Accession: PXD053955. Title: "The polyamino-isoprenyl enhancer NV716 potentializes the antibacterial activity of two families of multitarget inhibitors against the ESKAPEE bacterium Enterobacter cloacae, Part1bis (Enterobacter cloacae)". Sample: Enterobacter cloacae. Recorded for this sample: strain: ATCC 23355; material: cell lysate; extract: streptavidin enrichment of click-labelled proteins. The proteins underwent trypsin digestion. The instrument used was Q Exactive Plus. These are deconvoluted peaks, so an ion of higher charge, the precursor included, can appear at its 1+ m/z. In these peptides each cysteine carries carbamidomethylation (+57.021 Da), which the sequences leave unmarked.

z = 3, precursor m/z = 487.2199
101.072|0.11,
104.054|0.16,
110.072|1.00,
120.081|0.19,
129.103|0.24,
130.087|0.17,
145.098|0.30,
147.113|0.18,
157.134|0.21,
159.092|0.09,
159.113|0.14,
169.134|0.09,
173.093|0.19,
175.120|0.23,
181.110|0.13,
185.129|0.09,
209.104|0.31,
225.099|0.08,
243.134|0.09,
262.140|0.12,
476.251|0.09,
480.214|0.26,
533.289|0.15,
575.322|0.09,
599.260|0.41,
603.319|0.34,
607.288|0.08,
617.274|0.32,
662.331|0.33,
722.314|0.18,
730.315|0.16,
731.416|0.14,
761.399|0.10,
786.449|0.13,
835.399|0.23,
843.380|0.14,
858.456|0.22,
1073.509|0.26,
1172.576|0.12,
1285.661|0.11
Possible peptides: {"HAFDQMLHSMDK": "99%"}
PTMs: none; Elemental formula: C62H94N18O19S2; Error: -0.4 ppm; Matched intensity: 48%; Bond coverage: 6 of 11; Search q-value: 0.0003; Neutral mass: 1458.638 Da; Order taken from the database: H1-A2, F3-Q5, M6-L7, S9-M10
Annotated peaks: immonium Q 101.07, immonium M 104.05, immonium H 110.07, immonium F 120.08, y1-H2O 129.10, y1-NH3 130.09, y1 147.11, a2 181.11, b2 209.10, internal-HS 225.10, y2 262.14, y4 480.21, b5 599.26, y5 617.27, b7 843.38